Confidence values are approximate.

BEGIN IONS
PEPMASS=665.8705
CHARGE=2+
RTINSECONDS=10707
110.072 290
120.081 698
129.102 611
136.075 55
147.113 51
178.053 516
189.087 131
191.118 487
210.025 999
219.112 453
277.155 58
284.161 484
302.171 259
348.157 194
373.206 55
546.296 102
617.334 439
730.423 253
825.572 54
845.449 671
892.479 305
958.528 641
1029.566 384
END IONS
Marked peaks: y5 546.296; y6 617.334; y7 730.423; y8 845.449; y9 958.528; y10 1029.566; b2 189.087; b3 302.171; b4 373.206; b3-H2O 284.161
Peptide candidates:
- TSLALDLANLSGR [firm, 99%]
PTMs: none
Molecular formula: C56H99N17O20
Matched intensity: 42%
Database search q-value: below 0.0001
Protein: Alpha-2-macroglobulin (yfhM, Q88QC4)
Protein's organism: Pseudomonas putida
Precursor neutral mass: 1329.726 Da

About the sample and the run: Sampled organism(s): Pseudomonas putida KT2440. Recorded for this sample: strain: PaW85 (KT2440 isogenic); material: whole cells; genotype: wild type; medium: M9 glucose + casamino acids; time: mid-log phase. The protease used was trypsin. Spectra from LTQ Orbitrap XL.